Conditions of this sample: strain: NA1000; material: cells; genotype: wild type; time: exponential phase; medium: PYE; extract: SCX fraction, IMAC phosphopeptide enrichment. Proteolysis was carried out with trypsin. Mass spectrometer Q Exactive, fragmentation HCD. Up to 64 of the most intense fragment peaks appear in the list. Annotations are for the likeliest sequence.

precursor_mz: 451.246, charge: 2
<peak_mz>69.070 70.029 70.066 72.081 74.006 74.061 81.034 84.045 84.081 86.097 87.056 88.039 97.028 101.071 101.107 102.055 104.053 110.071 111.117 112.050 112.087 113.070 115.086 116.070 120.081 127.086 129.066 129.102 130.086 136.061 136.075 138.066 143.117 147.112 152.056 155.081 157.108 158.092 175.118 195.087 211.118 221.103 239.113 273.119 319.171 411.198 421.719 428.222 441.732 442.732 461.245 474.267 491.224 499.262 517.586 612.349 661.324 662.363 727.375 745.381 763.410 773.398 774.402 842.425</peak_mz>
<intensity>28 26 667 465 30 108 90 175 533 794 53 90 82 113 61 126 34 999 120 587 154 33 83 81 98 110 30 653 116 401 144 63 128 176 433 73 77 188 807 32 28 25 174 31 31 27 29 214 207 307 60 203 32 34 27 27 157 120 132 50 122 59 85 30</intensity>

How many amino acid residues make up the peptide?
The peptide has 8 residues.

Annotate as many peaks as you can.
175.118  y1 +R
474.267  y4 +ALD
745.381  y7 +GVD
428.222  b4
499.262  b5 +A
612.349  b6 +L
727.375  b7 +D
157.108  y1-H2O
158.092  y1-NH3
273.119  y2-NH3
411.198  b4-NH3
442.732  precursor-NH3++
72.081  imm V
86.097  imm L/I
88.039  imm D
112.087  imm R-NH3

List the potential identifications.
RGVDALDR, confident